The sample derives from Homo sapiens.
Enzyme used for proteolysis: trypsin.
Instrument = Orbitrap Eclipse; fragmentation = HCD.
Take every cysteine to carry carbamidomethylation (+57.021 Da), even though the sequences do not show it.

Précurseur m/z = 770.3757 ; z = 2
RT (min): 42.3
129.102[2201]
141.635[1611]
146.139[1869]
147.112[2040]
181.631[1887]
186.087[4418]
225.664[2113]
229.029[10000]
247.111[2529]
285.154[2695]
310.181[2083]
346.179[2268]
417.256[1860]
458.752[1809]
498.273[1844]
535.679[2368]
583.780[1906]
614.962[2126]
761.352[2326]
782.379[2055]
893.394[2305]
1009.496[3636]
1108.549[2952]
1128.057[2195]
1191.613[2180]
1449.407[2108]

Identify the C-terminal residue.
Lysine [K].

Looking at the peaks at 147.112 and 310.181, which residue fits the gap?
Observed 163.069, residue mass 163.063, matched to tyrosine (Y).

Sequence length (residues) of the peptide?
14 amino acid residues.

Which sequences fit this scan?
GQVM(ox)VVQNASAEYK
Posterior probability: 0.99

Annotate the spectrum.
b2 186.087, y9 1009.496, y10 1108.549, b3 285.154, y8-NH3 893.394, VM(ox)V internal 346.179, y1-H2O 129.102, y2 310.181, y7 782.379, y1 147.112

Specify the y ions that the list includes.
y1, y2, y7, y9 and y10.

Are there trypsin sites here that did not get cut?
Missed cleavages: none.

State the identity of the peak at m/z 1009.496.
m/z 1009.496 is identified as y9, representing the last 9 residues (VQNASAEYK), charge 1+.